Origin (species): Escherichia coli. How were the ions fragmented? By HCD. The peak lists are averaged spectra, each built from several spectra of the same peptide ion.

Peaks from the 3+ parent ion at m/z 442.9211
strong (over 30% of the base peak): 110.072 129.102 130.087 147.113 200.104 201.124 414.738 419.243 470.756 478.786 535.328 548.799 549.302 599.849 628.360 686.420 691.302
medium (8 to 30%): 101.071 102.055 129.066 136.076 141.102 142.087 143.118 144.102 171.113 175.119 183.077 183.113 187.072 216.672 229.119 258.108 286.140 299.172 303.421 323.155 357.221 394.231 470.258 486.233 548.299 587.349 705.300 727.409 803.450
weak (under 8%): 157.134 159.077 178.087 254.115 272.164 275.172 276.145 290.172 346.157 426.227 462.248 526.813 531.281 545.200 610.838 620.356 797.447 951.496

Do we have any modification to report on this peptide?
None.

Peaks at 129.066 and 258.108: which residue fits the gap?
Peak-to-peak difference 129.042; matches glutamate (E), residue mass 129.043.

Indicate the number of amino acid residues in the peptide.
Length: 12 residues.

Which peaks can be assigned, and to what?
* 175.12 = y_1
* 414.74 = y_7++
* 478.79 = y_8++
* 535.33 = y_9++
* 357.22 = y_9+++
* 599.85 = y_10++
* 628.36 = y_11++
* 419.24 = y_11+++
* 129.07 = b_2
* 258.11 = b_3
* 526.81 = y_9-NH3++
* 101.07 = a_2
* 102.06 = imm. E

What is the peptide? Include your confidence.
* AGELKAERLSPR - 99%